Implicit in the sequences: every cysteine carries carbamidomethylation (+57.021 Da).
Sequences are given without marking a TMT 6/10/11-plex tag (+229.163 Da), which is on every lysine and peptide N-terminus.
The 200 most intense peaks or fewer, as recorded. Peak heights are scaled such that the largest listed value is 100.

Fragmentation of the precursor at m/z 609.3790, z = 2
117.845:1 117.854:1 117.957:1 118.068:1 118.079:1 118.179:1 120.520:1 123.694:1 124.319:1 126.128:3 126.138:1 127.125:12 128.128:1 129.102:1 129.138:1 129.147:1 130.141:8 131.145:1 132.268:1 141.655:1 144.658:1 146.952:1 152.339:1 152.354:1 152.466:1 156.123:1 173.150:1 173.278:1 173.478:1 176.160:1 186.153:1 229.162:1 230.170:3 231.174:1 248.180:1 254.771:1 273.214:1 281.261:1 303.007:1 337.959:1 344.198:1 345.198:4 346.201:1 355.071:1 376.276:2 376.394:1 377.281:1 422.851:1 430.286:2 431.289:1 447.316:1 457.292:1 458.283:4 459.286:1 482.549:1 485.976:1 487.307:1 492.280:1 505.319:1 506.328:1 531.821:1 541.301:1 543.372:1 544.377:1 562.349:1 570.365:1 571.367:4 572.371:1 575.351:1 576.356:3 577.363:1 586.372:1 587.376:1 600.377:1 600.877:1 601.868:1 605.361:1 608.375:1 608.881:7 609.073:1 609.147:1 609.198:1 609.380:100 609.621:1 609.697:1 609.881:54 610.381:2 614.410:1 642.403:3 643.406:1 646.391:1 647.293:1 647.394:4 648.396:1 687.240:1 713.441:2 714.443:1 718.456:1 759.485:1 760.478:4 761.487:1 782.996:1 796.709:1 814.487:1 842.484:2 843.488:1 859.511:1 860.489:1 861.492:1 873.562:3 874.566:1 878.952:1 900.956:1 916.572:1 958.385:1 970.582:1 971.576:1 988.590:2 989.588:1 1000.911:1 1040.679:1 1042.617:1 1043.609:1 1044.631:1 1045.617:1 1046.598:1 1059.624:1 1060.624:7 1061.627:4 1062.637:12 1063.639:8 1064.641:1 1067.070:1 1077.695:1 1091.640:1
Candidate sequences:
#1 DILAAEK: 99%
Calculated mass: 1216.7433 Da
Intensity explained: 80%
Bond coverage: 6 of 6
Species: Chlamydomonas reinhardtii
Precursor neutral mass: 1216.743 Da
Order taken from the database: none
Interpreted peaks: 376.276 = y1, 505.319 = y2, 576.356 = y3, 647.394 = y4, 760.478 = y5, 873.562 = y6, 345.198 = b1, 458.283 = b2, 571.367 = b3, 642.403 = b4, 713.441 = b5, 842.484 = b6, 487.307 = y2-18, 430.286 = a2, 543.372 = a3, 614.410 = a4, 814.487 = a6, 600.377 = precursor-18^2+, 609.380 = precursor^2+, 230.170 = tag ion, 126.128 = reporter, 127.125 = reporter, 128.128 = reporter, 129.138 = reporter, 130.141 = reporter, 131.145 = reporter, 231.174 = tag ion isotope, 346.201 = b1 isotope, 377.281 = y1 isotope, 431.289 = a2 isotope, 459.286 = b2 isotope, 544.377 = a3 isotope, 572.371 = b3 isotope, 577.363 = y3 isotope, 600.877 = precursor-18^2+ isotope, 609.881 = precursor^2+ isotope, 610.381 = precursor^2+ 2nd isotope, 643.406 = b4 isotope, 648.396 = y4 isotope, 714.443 = b5 isotope, 761.487 = y5 isotope, 843.488 = b6 isotope, 874.566 = y6 isotope

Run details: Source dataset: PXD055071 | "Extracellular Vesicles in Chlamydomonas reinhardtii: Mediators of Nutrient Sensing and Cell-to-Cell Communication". Origin (species): Chlamydomonas reinhardtii. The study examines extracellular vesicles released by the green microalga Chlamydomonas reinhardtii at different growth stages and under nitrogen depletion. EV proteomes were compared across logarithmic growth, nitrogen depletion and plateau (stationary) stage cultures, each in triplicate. Sample conditions: material: extracellular vesicles from culture medium. The digestion used trypsin. The instrument was Orbitrap Fusion, and the fragmentation method was HCD.